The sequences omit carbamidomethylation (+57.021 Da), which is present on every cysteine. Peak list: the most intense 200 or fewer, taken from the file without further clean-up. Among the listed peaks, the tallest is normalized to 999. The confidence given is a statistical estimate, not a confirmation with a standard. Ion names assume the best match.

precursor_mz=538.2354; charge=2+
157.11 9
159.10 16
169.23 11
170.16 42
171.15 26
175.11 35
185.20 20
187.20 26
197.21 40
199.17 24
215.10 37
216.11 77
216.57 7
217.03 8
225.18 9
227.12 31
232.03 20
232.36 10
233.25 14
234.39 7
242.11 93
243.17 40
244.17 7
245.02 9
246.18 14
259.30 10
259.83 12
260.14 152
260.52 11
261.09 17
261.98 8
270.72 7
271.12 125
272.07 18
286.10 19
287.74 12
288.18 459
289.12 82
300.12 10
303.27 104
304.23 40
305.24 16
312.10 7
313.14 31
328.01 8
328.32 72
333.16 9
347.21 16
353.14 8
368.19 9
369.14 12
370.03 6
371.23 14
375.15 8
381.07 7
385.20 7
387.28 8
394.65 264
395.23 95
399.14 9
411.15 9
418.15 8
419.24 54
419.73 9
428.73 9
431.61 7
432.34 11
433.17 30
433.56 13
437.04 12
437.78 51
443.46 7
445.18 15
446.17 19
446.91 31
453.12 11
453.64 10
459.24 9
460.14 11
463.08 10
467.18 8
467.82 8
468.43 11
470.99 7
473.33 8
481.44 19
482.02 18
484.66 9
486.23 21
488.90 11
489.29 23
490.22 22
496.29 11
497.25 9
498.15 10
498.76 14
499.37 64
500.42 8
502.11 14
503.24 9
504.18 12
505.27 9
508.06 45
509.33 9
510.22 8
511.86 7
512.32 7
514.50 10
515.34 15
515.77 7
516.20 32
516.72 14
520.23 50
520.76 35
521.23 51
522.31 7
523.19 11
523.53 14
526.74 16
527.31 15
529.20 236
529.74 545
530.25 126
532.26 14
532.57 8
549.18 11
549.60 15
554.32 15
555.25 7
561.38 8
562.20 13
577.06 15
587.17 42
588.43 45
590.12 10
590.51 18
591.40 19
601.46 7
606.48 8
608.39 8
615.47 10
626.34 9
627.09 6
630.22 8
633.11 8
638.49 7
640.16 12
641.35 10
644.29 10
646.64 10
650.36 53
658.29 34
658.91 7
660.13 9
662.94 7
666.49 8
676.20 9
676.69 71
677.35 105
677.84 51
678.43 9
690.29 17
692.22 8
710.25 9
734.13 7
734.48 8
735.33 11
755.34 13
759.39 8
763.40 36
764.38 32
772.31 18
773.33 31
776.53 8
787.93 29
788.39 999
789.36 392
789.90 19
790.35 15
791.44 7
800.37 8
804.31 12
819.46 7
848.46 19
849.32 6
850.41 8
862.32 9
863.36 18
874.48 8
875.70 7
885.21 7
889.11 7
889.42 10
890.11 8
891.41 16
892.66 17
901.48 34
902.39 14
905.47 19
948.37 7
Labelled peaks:
| m/z | ion |
|---|---|
| 175.11 | y_1 +R |
| 433.17 | y_3 +EE |
| 788.39 | y_6 +PEE |
| 394.65 | y_6^2 |
| 288.18 | b_2 +WT |
| 901.48 | b_7 |
| 271.12 | b_2-NH3 |
| 260.14 | a_2 |
| 486.23 | a_4 |
| 529.20 | precursor-H2O^2 |
| 789.36 | y_6 M+1 |
| 902.39 | b_7 M+1 |
Likeliest peptide: WTPEEEER
How sure: 0.95
Elemental formula: C46H66N12O18; Intensity explained: 40%; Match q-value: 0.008; Taxon: Prymnesium parvum; Residues whose order the peaks leave open: W1-T2, P3-E5

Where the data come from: The specimen is from Prymnesium parvum. Experimental condition: strain: 12B1; material: lyophilized cell pellet; extract: tryptic peptides (urea/SDS lysate). Protease: trypsin. Tandem mass spectra were obtained on Orbitrap Fusion by means of CID fragmentation. Fragment m/z values are accurate only to about 0.5.